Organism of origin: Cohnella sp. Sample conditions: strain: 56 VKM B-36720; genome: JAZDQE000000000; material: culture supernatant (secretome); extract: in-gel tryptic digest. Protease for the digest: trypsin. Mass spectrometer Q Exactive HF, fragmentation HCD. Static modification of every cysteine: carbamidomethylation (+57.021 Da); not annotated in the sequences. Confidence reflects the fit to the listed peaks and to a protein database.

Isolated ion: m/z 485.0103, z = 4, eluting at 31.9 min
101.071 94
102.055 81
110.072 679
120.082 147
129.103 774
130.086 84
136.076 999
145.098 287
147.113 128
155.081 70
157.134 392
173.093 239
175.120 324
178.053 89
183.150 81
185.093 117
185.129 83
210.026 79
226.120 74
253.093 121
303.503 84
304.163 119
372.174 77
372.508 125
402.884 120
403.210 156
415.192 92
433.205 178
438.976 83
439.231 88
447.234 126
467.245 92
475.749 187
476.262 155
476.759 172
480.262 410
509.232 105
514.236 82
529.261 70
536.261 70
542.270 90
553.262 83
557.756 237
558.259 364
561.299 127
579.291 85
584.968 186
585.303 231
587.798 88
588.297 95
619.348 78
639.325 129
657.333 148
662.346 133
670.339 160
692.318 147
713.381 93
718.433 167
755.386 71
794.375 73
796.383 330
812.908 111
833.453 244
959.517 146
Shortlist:
1. ALKDGLDQHPSITKEER: firm
Elemental formula: C82H137N25O29 | Calculated monoisotopic mass: 1936.0014 Da | Error: +5.5 ppm | Bond coverage: 12 of 16 | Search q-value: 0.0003 | Source protein: PrkA family serine protein kinase (KB449_06955, A0ABT6TCZ9) | Position in protein: 438-454 | Precursor neutral mass: 1936.012 Da
Annotation: 175.120 is y1 | 304.163 is y2 | 433.205 is y3 | 561.299 is y4 | 662.346 is y5 | 959.517 is y8 | 480.262 is y8^2 | 670.339 is y11^2 | 755.386 is y13^2 | 812.908 is y14^2 | 542.270 is y14^3 | 584.968 is y15^3 | 438.976 is y15^4 | 467.245 is y16^4 | 185.129 is b2 | 713.381 is b7 | 588.297 is b16^3 | 415.192 is y3-H2O | 157.134 is a2 | 101.071 is imm Q | 102.055 is imm E | 110.072 is imm H | 439.231 is y15^4 iso1 | 585.303 is y15^3 iso1